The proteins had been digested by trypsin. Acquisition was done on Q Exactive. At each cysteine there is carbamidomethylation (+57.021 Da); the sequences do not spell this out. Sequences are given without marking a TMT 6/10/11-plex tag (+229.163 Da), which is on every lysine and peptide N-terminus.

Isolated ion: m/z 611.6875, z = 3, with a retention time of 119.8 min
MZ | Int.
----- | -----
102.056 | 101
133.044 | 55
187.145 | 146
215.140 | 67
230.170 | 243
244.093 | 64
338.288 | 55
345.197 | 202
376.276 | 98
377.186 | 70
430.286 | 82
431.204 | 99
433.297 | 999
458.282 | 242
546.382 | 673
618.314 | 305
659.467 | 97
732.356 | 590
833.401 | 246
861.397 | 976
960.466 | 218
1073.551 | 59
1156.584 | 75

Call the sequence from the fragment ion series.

Since the precursor at m/z 611.6875 has charge 3+, its neutral mass is 1832.041 Da.

y-ion series, C-terminus onward, starting at 19.018 (water plus a proton):
y1 376.276: +357.258 = K(+229.16)
y2 433.297: +57.021 = G
y3 546.382: +113.085 = L/I
y4 659.467: +113.085 = L/I
Step from the last y ion to MH+: 1173.58 = an unread stretch

b ladder, read from the N-terminal end, beginning with a proton (1.007):
b1 345.197: +344.190 = D with the terminal +229.16
b2 458.282: +113.085 = L/I
b3 618.314: +160.032 = C(+57.02)
b4 732.356: +114.042 = N
b5 861.397: +129.041 = E
b6 960.466: +99.069 = V
b7 1073.551: +113.085 = L/I

b 1073.551 plus y 659.467 differs from the neutral mass plus two protons by 101.04 = T

With a calculated mass of 1832.048 Da, DICNEVLTLLGK is the matched peptide. The ladders do not distinguish L from I.

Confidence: 0.99
Ions assigned:
y1: 376.276
y2: 433.297
y3: 546.382
y4: 659.467
b1: 345.197
b2: 458.282
b3: 618.314
b4: 732.356
b5: 861.397
b6: 960.466
b7: 1073.551
b8-H2O: 1156.584
a2: 430.286
a5: 833.401
internal LT-CO: 187.145
internal LT: 215.140
internal NE: 244.093
imm E: 102.056
imm C(cam): 133.044
whole tag: 230.170